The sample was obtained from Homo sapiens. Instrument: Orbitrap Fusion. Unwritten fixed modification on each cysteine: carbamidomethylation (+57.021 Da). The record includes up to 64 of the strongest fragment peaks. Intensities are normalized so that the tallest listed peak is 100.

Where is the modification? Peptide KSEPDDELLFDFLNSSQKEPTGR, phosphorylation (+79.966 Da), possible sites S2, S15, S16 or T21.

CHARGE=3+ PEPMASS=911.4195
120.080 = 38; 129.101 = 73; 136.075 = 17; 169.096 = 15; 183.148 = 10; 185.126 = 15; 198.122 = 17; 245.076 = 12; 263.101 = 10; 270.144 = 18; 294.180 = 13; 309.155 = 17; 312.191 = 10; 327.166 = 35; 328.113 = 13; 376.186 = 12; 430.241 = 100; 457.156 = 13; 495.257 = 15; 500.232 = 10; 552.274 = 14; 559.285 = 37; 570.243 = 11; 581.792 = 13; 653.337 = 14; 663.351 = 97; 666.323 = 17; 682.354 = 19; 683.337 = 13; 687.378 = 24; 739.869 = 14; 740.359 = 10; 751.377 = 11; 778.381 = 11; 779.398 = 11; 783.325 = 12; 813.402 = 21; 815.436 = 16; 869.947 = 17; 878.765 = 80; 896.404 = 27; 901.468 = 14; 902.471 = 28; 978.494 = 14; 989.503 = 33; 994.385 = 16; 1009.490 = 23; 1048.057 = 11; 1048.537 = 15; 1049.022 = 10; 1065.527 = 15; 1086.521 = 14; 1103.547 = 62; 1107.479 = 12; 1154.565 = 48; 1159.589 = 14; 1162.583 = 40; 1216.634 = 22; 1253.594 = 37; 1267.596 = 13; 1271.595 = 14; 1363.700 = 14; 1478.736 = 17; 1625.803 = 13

The location is S2: KS[Phospho]EPDDELLFDFLNSSQKEPTGR. Putting the modification on S2 matches y9 at 989.503, y10 at 1103.547 and y20++ at 1154.565; putting it on S15 does not. Ion evidence (y9 at 989.503, y10 at 1103.547 and y20++ at 1154.565) fits S2, not S16. S2 accounts for y4 at 430.241, y5 at 559.285 and y20++ at 1154.565, which T21 cannot do.

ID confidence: 0.99
Peak annotations:
ion	m/z
imm. F	120.08
b2-H3PO4	198.12
int. DE	245.08
int. FD	263.10
b3-H3PO4	327.17
int. PDD	328.11
int. LFD	376.19
y4	430.24
int. EPDD	457.16
y9++	495.26
y10++	552.27
y5	559.29
int. PDDEL	570.24
y12++	682.35
int. PDDELL	683.34
y6	687.38
y13++	739.87
y13++ isotope	740.36
b7-H3PO4	783.33
y14++	813.40
y7	815.44
y15++	869.95
parent-H3PO4+++	878.77
b8-H3PO4	896.40
y8	902.47
y9	989.50
b8	994.39
b9-H3PO4	1009.49
y18++	1048.54
y18++ isotope	1049.02
y10-NH3	1086.52
y10	1103.55
b9	1107.48
y20++	1154.57
y11	1216.63
y22-H3PO4++	1253.59
b11-H3PO4	1271.60
y12	1363.70
y13	1478.74
y14	1625.80